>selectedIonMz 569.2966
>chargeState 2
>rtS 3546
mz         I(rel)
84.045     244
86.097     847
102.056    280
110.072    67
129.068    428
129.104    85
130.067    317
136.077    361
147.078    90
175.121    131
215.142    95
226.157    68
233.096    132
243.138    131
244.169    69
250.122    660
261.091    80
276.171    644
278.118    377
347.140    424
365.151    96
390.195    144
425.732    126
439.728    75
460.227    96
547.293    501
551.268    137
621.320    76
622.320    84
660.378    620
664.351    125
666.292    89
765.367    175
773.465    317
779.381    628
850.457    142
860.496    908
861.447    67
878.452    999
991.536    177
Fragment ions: 86.097 [imm. L/I], 136.077 [imm. Y], 175.121 [y1+], 250.122 [a2+], 261.091 [b2-NH3+], 276.171 [y2+], 278.118 [b2+], 347.140 [b3-H2O+], 365.151 [b3+], 460.227 [b4-H2O+], 547.293 [y5+], 660.378 [y6+], 773.465 [y7+], 860.496 [y8+]
Call: NYSIIGVDTR [almost certain]
Modified residues: none
From protein: DNA-directed RNA polymerase subunit beta'' (rpoC2, P56764)

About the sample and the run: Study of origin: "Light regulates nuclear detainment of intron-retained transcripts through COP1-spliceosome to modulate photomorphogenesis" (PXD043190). The material is from Arabidopsis thaliana. Sample details: genotype: DCS2 overexpression (YFP tag); treatment: immunoprecipitation bait DCS2 (YFP tag). Enzymatic digestion was performed using trypsin. Acquired on Orbitrap Fusion with HCD.